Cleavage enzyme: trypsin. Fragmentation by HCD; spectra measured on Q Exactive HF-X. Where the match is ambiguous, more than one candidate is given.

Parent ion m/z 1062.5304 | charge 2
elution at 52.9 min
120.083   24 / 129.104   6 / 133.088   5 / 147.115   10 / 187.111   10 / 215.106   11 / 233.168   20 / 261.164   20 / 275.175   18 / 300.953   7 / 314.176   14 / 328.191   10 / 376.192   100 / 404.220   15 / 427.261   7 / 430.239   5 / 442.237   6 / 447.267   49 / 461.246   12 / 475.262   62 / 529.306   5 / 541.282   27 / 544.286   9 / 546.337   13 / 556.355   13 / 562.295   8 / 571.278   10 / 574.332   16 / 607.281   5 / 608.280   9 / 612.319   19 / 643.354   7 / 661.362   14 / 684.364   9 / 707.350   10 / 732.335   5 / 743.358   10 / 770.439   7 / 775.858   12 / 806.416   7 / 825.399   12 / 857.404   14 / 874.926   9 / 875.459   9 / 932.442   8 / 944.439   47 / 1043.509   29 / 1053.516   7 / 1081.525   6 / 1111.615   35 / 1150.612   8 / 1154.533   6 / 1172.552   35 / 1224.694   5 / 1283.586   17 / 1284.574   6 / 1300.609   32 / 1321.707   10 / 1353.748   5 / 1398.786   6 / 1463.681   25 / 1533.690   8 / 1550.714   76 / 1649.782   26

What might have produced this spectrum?
FLDVVSYQEVSNMAHEGAK
ID confidence: 90%

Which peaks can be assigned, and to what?
376.192  b3
1550.714  y14
475.262  b4
447.267  a4
944.439  y9
1172.552  y11
1300.609  y12
1043.509  y10
541.282  y5
1649.782  y15
1463.681  y13
120.083  Imm-F
261.164  b2
233.168  a2
612.319  y6
275.175  y3
1283.586  y12-17
574.332  b5
404.220  y4
314.176  int(DVV)
661.362  b6
857.404  y8
546.337  a5
825.399  y15^2
775.858  y14^2
215.106  int(DV)
147.115  y1
328.191  int(LDV)
187.111  int(VS)
743.358  y7
874.926  y16^2
932.442  y17^2
1533.690  y14-17
643.354  b6-18
806.416  b7-18
1053.516  precursor-18^2
427.261  int(LDVV)
129.104  y1-18
1081.525  b9
1154.533  y11-18

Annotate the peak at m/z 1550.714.
m/z 1550.714 is assigned as y14, that is, the last 14 residues (SYQEVSNMAHEGAK), charge 1+.

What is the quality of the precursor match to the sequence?
The m/z calculates to 1062.5070, so the error is +22.1 ppm.